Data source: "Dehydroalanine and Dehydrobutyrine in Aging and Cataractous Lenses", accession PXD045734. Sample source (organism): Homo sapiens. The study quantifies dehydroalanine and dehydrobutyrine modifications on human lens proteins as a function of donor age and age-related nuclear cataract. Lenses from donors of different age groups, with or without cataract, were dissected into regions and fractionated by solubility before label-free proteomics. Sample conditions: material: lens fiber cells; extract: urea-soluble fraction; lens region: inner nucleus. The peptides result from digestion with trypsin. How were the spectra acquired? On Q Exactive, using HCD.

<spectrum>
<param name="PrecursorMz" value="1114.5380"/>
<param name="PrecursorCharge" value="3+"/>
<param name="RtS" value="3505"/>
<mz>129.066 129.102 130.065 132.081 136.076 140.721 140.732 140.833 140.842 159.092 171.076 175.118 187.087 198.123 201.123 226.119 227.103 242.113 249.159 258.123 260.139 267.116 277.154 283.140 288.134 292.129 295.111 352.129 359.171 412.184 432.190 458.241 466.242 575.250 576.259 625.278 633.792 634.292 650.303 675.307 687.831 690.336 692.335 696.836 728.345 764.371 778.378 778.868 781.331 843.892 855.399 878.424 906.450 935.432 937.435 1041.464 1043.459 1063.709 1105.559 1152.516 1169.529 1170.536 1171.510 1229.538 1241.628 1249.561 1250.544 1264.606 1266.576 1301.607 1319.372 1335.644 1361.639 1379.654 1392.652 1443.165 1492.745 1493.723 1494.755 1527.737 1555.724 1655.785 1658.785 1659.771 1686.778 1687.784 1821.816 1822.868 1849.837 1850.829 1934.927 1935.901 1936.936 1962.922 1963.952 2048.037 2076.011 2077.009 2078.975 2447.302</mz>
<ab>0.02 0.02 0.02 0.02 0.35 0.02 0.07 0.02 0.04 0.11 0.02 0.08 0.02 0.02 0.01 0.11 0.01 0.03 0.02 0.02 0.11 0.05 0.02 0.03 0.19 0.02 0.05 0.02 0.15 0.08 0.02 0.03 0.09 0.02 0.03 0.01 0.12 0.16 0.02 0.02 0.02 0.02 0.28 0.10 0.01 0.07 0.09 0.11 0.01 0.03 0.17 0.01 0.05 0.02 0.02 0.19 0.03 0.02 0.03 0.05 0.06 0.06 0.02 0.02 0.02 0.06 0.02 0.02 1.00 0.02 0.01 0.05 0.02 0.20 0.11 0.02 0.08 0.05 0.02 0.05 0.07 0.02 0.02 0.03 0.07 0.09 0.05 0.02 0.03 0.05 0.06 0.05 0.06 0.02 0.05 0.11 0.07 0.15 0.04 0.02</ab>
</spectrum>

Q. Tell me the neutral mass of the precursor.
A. By the relation M = (m/z − 1.00728) × 3, M is 3340.592 Da.

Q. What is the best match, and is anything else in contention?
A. TWAVYERPNFAGYMYILPQGEYPEYQR (99%)

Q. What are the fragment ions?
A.
| m/z | ion |
|---|---|
| 1266.576 | y10 |
| 136.076 | immonium Y |
| 692.335 | y5 |
| 1379.654 | y11 |
| 288.134 | b2 |
| 1041.464 | y8 |
| 855.399 | y6 |
| 634.292 | y10²⁺ M+1 |
| 359.171 | b3 |
| 2077.009 | b17 M+1 |
| 633.792 | y10²⁺ |
| 260.139 | a2 |
| 159.092 | immonium W |
| 226.119 | internal-PQ |
| 1392.652 | b12 |
| 696.836 | b12²⁺ |
| 466.242 | y3 |
| 778.378 | b13²⁺ |
| 1687.784 | b14 M+1 |
| 1492.745 | y12 |
| 175.118 | y1 |
| 412.184 | internal-PQGE |
| 1686.778 | b14 |
| 2076.011 | b17 |
| 1555.724 | b13 |
| 1170.536 | y9 M+1 |
| 1249.561 | y10-NH3 |
| 1169.529 | y9 |
| 1934.927 | a16 |
| 906.450 | b7 |
| 1850.829 | b15 M+1 |
| 1335.644 | b11 |
| 267.116 | internal-YM-CO |
| 295.111 | internal-YM |
| 1527.737 | y25²⁺ |
| 283.140 | internal-PQG |
| 458.241 | b4 |
| 1849.837 | b15 |
| 843.892 | b14²⁺ |
| 576.259 | y9-H2O²⁺ |
| 277.154 | internal-YI |
| 690.336 | y11²⁺ |
| 129.066 | internal-AG |
| 1264.606 | b10 |
| 575.250 | internal-PQGEY |
| 1655.785 | y13 |
| 1962.922 | b16 |
| 292.129 | internal-YQ |
| 1361.639 | y11-H2O |
| 249.159 | internal-YI-CO |
| 687.831 | b12-H2O²⁺ |
| 675.307 | y5-NH3 |
| 1658.785 | a14 |
| 258.123 | internal-WA |
| 198.123 | internal-PQ-CO |
| 227.103 | internal-PE |
| 625.278 | y10-NH3²⁺ |